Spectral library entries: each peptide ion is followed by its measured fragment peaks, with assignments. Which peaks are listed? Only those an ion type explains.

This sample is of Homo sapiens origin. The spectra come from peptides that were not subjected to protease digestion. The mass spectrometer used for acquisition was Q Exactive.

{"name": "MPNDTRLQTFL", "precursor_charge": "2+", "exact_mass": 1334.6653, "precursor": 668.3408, "msms": [[120.0784, 37, "immonium F"], [132.1016, 12, "y1"], [201.1057, 10, "a2"], [279.1710, 22, "y2"], [327.1306, 6, "internal PND"], [478.7316, 8, "b8²⁺"], [878.5085, 34, "y7"], [956.4612, 16, "b8"], [993.5315, 31, "y8"], [1039.4961, 29, "b9-H2O"], [1057.5010, 42, "b9"], [1107.5825, 86, "y9"], [1204.6263, 100, "y10"]]}
Conf.: 0.99

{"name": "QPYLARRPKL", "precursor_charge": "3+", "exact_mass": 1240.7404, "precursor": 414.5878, "msms": [[136.0756, 14, "immonium Y"], [209.0921, 10, "b2-NH3"], [370.7484, 15, "y6²⁺"], [723.4657, 10, "y6-NH3"], [836.5425, 9, "y7-NH3"], [853.5717, 47, "y7"], [868.4809, 4, "b7-NH3"], [982.5631, 17, "b8"], [999.6093, 18, "y8-NH3"], [1016.6359, 100, "y8"], [1092.6400, 21, "b9-H2O"], [1093.6268, 40, "b9-NH3"], [1096.6553, 3, "y9-NH3"], [1110.6516, 79, "b9"], [1113.6844, 39, "y9"]]}
Conf.: 0.99